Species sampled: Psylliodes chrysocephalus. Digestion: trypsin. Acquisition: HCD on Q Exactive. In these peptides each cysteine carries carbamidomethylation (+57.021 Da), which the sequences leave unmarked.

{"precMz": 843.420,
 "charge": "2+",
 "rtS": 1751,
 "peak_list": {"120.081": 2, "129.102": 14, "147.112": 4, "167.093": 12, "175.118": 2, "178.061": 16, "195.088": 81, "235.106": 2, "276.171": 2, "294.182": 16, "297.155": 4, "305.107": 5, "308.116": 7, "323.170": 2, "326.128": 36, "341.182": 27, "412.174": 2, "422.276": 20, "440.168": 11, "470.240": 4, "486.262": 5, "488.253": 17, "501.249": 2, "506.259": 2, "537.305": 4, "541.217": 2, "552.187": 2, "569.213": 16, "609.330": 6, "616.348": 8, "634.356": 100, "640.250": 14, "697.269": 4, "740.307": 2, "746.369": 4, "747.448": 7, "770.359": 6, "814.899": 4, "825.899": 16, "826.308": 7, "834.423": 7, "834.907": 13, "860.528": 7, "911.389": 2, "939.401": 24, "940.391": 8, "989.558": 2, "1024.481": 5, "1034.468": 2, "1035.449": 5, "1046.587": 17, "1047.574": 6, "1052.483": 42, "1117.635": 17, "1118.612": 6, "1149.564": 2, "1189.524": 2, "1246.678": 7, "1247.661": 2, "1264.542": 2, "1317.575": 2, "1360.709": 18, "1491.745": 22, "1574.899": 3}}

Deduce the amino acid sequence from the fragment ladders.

A precursor at m/z 843.420 with charge 2+ means a neutral mass of 1684.825 Da.

Reading from the C-terminal end, the y series starts at water plus a proton (19.018):
y1 147.112: +128.094 = K
y2 294.182: +147.070 = F
y3 422.276: +128.094 = K
y4 537.305: +115.029 = D
y5 634.356: +97.051 = P
y6 747.448: +113.092 = L/I
y7 860.528: +113.080 = L/I
y8 989.558: +129.030 = E
y9 1046.587: +57.029 = G
y10 1117.635: +71.048 = A
y11 1246.678: +129.043 = E
y12 1360.709: +114.031 = N
y13 1491.745: +131.036 = M
Gap between the last y ion and the whole peptide (MH+): 194.09 = a gap that could be G + H, or P + P

b series, reading in from the N-terminus, initial value a proton (1.007):
b2 195.088: +194.081 = a gap that could be G + H
b3 326.128: +131.040 = M
b4 440.168: +114.040 = N
b5 569.213: +129.045 = E
b6 640.250: +71.037 = A
b7 697.269: +57.019 = G
b8 826.308: +129.039 = E
b9 939.401: +113.093 = L/I
b10 1052.483: +113.082 = L/I

These singly charged ions give only part of the sequence: [194.081 Da]MNEAGELLPDKFK. Read L as L or I.

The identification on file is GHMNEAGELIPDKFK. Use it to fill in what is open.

194.081: GH, 194.080 by calculation
Calculated mass 1684.824 Da; observed 1684.825 Da.

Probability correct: 99%
Fragment matches:
634.36  y(5)
195.09  b(2)
1052.48  b(10)
326.13  b(3)
341.18  int(PDK)
939.40  b(9)
1491.75  y(13)
422.28  y(3)
1360.71  y(12)
488.25  int(PDKF)
1046.59  y(9)
1117.64  y(10)
294.18  y(2)
569.21  b(5)
129.10  y(1)-H2O
640.25  b(6)
834.91  prec-NH3(2+)
167.09  a(2)
440.17  b(4)
616.35  y(5)-H2O
860.53  y(7)
1246.68  y(11)
747.45  y(6)
826.31  b(8)
834.42  prec-H2O(2+)
308.12  b(3)-H2O
770.36  b(14)(2+)
1024.48  a(10)
1035.45  b(10)-NH3
147.11  y(1)
746.37  y(13)(2+)
814.90  y(14)(2+)
537.31  y(4)
697.27  b(7)
541.22  a(5)
120.08  immonium F
1264.54  b(12)
276.17  y(2)-H2O
989.56  y(8)
552.19  b(5)-NH3
1034.47  b(10)-H2O
412.17  a(4)